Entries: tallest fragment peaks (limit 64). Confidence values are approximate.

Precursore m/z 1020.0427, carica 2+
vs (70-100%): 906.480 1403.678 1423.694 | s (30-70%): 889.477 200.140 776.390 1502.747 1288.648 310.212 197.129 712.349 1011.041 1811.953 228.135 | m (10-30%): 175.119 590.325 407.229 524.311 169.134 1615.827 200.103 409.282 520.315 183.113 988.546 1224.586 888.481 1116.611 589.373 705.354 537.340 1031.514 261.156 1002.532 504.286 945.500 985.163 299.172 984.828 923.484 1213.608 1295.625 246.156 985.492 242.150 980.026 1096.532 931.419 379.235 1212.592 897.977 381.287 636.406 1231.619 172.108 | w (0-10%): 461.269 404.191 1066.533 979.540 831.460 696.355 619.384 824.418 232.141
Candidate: QVPVLVDGDQVIADSSAVAR [firm]
Modified residues: none
Precursor mass error: +0.7 ppm
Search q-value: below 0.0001
Measured neutral mass: 2038.071 Da
Residues the ladder does not order: Q1-V2, P3-V4, S15-V18
Fragment assignments:
* 175.119 = y1
* 246.156 = y2
* 590.325 = y6
* 705.354 = y7
* 776.390 = y8
* 889.477 = y9
* 988.546 = y10
* 1116.611 = y11
* 1231.619 = y12
* 1288.648 = y13
* 1403.678 = y14
* 1502.747 = y15
* 1615.827 = y16
* 1811.953 = y18
* 906.480 = y18^2+
* 228.135 = b2
* 537.340 = b5
* 636.406 = b6
* 923.484 = b9
* 1213.608 = y12-H2O
* 407.229 = b4-NH3
* 520.315 = b5-NH3
* 619.384 = b6-NH3
* 200.140 = a2
* 1011.041 = parent-H2O^2+
* 169.134 = VP-CO internal
* 197.129 = VP internal
* 242.150 = AVA internal
* 310.212 = PVL internal
* 409.282 = VPVL internal
* 524.311 = PVLVD internal

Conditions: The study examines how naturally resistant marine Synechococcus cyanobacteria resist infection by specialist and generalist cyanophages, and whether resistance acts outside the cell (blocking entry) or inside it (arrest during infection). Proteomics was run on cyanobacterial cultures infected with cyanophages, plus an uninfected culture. Conditions of this sample: organism: Synechococcus; treatment: cyanophage infection. Enzymatic digestion was performed using trypsin. Mass spectrometer Q Exactive, fragmentation HCD.